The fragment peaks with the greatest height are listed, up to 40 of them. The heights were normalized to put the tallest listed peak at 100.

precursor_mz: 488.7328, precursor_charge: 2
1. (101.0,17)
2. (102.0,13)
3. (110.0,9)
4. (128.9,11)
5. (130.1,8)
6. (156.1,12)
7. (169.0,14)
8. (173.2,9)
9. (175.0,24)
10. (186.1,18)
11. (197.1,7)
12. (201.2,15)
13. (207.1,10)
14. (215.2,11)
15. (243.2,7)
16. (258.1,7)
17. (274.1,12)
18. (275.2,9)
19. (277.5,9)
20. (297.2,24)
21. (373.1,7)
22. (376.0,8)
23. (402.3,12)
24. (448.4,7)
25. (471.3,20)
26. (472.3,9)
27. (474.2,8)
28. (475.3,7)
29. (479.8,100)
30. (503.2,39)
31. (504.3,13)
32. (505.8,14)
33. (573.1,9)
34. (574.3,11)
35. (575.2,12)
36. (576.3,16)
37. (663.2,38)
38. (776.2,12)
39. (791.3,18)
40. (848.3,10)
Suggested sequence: QGQC[Carbamidomethyl]TQVR (prob. 99%)
Mods: carbamidomethylation on C4; Formula: C37H65N15O14S; Calculated monoisotopic mass: 975.4556 Da; Mass error: -4.7 ppm; Explained intensity: 56%; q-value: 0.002; From protein: Small ribosomal subunit protein eS28 (RPS28, P62857); Species: Homo sapiens; Measured neutral mass: 975.451 Da
Fragment ions: a1+ (101.0) | b2-NH3+ (169.0) | y1+ (175.0) | b2+ (186.1) | y4-H2O++ (243.2) | y2+ (274.1) | y3+ (402.3) | b4+ (474.2) | precursor-H2O++ (479.8) | y4+ (503.2) | y4+ isotope (504.3) | b5+ (575.2) | y5+ (663.2) | y6+ (791.3) | y7+ (848.3)

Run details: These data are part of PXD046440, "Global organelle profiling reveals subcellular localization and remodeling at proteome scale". Species in the dataset: Homo sapiens and Human coronavirus OC43. Sample conditions: strain: HEK293; material: cells. Enzyme: trypsin. Fragment spectra were generated by HCD and measured on Orbitrap Fusion Lumos. The fragment scans are low resolution (about ±0.5 m/z).